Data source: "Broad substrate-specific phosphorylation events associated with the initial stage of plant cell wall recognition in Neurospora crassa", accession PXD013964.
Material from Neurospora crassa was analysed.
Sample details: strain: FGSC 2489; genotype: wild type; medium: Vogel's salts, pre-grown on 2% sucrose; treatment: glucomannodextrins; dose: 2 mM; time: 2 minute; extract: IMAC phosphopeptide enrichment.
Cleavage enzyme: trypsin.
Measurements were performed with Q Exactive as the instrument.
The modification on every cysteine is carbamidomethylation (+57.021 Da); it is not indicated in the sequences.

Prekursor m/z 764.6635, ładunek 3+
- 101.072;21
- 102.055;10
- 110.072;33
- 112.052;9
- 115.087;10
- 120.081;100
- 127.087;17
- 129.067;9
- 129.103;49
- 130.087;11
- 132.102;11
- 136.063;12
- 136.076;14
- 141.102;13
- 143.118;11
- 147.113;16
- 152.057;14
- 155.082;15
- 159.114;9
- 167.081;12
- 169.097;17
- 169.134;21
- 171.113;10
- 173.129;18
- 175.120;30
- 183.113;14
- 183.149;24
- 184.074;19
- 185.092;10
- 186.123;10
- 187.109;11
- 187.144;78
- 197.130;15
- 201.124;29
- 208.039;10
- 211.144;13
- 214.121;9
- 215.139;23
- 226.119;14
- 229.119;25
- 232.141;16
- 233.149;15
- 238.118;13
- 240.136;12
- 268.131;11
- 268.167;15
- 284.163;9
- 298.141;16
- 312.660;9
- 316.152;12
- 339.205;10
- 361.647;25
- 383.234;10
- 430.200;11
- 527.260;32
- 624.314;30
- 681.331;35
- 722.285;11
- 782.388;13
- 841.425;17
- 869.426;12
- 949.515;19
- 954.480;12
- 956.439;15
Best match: LDSLDDFFDGLSSTGPPS(ph)EGR 0.99
Modifications: phosphorylation on S18 | Elemental formula: C95H143N24O40P | Theoretical neutral mass: 2290.9631 Da | Intensity explained: 37% | Bond coverage: 5 of 20 | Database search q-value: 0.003 | Source protein: Cell morphogenesis protein (NCU09740, Q7SEI5) | Position in protein: 2365-2385 | Taxon: Neurospora crassa | Precursor neutral mass: 2290.969 Da | Residues whose order the peaks leave open: L1-D2, L4-G15, P16-E19
Interpreted peaks: 102.055: immonium E; 120.081: immonium F; 175.120: y1; 201.124: a2; 229.119: b2; 232.141: y2; 298.141: b3-H2O; 312.660: y6-H3PO4++; 316.152: b3; 361.647: y6++; 430.200: y4-H3PO4; 527.260: y5-H3PO4; 624.314: y6-H3PO4; 681.331: y7-H3PO4; 722.285: y6; 782.388: y8-H3PO4; 869.426: y9-H3PO4; 956.439: y10-H3PO4